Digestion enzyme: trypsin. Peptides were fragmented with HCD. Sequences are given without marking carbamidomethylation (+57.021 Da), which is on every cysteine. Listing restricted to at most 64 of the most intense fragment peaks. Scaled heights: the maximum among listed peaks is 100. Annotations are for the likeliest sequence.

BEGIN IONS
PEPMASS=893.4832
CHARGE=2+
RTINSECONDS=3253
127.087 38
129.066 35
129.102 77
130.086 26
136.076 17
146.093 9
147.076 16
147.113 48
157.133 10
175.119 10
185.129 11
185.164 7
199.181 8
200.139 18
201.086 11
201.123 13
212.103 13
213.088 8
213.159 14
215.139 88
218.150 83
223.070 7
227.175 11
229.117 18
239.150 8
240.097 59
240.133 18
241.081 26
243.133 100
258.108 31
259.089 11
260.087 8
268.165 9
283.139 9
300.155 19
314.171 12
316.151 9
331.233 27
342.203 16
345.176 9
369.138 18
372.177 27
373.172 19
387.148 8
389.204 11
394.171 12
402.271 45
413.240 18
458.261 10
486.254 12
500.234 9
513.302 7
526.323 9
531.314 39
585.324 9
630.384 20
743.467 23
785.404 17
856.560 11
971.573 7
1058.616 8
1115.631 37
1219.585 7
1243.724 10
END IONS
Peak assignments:
129.10: y1-H2O
130.09: y1-NH3
147.11: y1
157.13: internal AI-CO
185.13: internal AI
185.16: internal LV-CO
199.18: internal IL-CO
200.14: y2-H2O
201.09: internal EA
201.12: y2-NH3
213.16: internal LV
215.14: a2
218.15: y2
227.18: internal IL
229.12: internal DI
240.10: internal EQ-H2O
243.13: b2
258.11: internal EQ
260.09: internal GSD
300.16: internal VEA
314.17: internal EAI
316.15: internal SDI
331.23: y3
342.20: internal DIL
369.14: internal EEQ-H2O
372.18: b3
373.17: internal GSDI
387.15: internal EEQ
402.27: y4
413.24: internal LVEA
500.23: b4
513.30: y5-H2O
531.31: y5
630.38: y6
743.47: y7
971.57: y9
1058.62: y10
1115.63: y11
Leading candidate: LEEQK(carb)GSDILVEAIAK, 0.90
Formula: C77H132N20O28
Error: -0.1 ppm
Matched intensity: 74%
Measured neutral mass: 1784.952 Da